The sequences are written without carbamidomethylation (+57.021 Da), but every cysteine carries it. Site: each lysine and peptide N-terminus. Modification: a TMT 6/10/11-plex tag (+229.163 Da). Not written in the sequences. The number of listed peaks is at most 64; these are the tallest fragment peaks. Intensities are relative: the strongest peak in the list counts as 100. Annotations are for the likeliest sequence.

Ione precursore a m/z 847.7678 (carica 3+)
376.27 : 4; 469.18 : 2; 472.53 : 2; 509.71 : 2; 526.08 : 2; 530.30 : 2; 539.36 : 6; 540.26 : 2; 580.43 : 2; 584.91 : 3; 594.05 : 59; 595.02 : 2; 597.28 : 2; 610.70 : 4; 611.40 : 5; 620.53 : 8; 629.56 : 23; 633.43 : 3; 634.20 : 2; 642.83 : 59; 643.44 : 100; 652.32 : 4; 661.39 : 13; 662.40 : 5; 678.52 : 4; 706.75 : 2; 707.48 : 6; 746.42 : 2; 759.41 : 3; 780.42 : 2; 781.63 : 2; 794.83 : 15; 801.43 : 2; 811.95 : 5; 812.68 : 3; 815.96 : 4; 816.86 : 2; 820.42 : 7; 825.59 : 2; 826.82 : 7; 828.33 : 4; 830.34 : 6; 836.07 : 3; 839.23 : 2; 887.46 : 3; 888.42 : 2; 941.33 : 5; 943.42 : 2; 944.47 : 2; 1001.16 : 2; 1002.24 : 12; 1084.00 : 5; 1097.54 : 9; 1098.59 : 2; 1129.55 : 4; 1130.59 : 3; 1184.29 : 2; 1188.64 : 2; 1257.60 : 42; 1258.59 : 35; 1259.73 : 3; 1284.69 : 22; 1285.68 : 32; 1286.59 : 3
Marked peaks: y1 +K = 376.27; y2 +Y = 539.36; y8 = 1284.69; y8 2+ = 642.83; b3 +ATQ = 530.30; b4 +M = 661.39; b6 +PE = 887.46; b7 +G = 944.47; b9 +GQ = 1129.55; b10 2+ +G = 594.05; b11 +A = 1257.60; b11 2+ = 629.56; b17 2+ = 1002.24; y2 M+1 = 540.26; b4 M+1 = 662.40; b6 M+1 = 888.42; b9 M+1 = 1130.59; b11 M+1 = 1258.59
Putative peptide: ATQMPEGGQGAPPM[Oxidation]YQLYK
Conf.: 0.99
Lower-ranked matches: none close
Mods: oxidation on M14
Formula: C107[13C]8H179N25[15N]2O33S2
Calculated mass: 2540.2809 Da
Mass error: +0.3 ppm
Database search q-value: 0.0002
From protein: DNA-dependent protein kinase catalytic subunit (PRKDC, P78527)
Position in protein: 945-963
Measured neutral mass: 2540.282 Da
Order not shown by the fragments: A1-Q3, P5-E6, G8-Q9, P12-L17

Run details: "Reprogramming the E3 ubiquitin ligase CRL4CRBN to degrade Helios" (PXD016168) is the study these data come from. Taxonomy: Homo sapiens. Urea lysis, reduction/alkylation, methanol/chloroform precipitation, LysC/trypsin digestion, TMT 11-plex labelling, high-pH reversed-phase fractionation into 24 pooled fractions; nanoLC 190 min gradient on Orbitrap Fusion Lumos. The proteins had been digested by trypsin. For these measurements the instrument was Orbitrap Fusion Lumos and fragmentation was done by CID. Expect fragment mass errors of up to 0.5 m/z.